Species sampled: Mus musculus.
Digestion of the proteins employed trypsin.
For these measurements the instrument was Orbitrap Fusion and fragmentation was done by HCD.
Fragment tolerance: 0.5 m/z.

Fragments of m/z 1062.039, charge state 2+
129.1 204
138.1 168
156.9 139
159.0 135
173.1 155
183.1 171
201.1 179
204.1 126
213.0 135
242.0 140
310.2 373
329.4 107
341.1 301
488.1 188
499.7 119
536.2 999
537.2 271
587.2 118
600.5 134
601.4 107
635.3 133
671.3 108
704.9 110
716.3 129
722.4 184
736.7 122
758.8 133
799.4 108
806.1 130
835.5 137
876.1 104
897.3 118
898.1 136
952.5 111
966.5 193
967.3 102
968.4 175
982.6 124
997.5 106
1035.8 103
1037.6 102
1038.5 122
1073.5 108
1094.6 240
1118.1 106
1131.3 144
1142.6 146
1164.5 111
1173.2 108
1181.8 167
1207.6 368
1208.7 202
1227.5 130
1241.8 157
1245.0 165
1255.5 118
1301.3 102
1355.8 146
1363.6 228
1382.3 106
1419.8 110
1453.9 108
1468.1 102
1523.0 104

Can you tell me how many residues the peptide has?
It has 18 residues.

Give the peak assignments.
310.2 y2+ +YK, 536.2 y4+ +PE, 635.3 y5+ +V, 722.4 y6+ +S, 835.5 y7+ +L, 966.5 y8+ +M, 1094.6 y9+ +Q, 1207.6 y10+ +L, 1453.9 y12+ +FV, 201.1 b2+ +LS, 129.1 y1-H2O+, 183.1 b2-H2O+, 799.4 b7-H2O+, 173.1 a2+, 537.2 y4+ iso1, 1208.7 y10+ iso1

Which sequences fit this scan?
LSEPDQFVLQMLSVPEYK, probability 0.99

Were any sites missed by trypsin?
Count: 0.

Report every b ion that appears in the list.
b2.

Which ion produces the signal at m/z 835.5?
m/z: 835.5 | Ion: y7+ | Description: the last 7 residues (LSVPEYK), charge 1+

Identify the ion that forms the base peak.
The ion y4+ gives the peak at m/z 536.2; it corresponds to the last 4 residues (PEYK), charge 1+.